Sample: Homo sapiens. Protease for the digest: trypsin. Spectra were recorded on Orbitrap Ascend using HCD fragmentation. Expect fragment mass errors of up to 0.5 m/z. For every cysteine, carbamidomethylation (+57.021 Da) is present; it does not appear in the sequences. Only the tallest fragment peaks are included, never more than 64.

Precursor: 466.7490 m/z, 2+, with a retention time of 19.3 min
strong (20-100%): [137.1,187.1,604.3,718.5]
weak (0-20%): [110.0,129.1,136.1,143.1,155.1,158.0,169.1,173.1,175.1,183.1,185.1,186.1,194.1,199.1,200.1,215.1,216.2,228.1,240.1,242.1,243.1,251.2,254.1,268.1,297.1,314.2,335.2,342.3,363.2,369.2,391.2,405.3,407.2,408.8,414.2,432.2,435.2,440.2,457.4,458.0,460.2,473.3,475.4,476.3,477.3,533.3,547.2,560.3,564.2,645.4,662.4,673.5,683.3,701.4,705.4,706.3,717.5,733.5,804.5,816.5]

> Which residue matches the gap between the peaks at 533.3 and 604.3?
Observed 71.0, residue mass 71.0, matched to alanine (A).

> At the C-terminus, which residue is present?
Lysine (K)

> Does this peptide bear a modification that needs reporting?
Modified: yes (a heavy SILAC label on K9).

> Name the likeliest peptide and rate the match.
TLNAGAYSK(+8)
Confidence in the match: confident
Other candidates: n/a

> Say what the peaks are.
Imm-Y at 136.1, y1-H2O+ at 137.1, y1+ at 155.1, a2+ at 187.1, b2+ at 215.1, y2+ at 242.1, y3+ at 405.3, b5-NH3+ at 440.2, y5+ at 533.3, y6+ at 604.3, b7-H2O+ at 673.5, y7-NH3+ at 701.4, y7+ at 718.5

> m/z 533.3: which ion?
The signal at m/z 533.3 corresponds to y5+, namely the last 5 residues (GAYSK), charge 1+.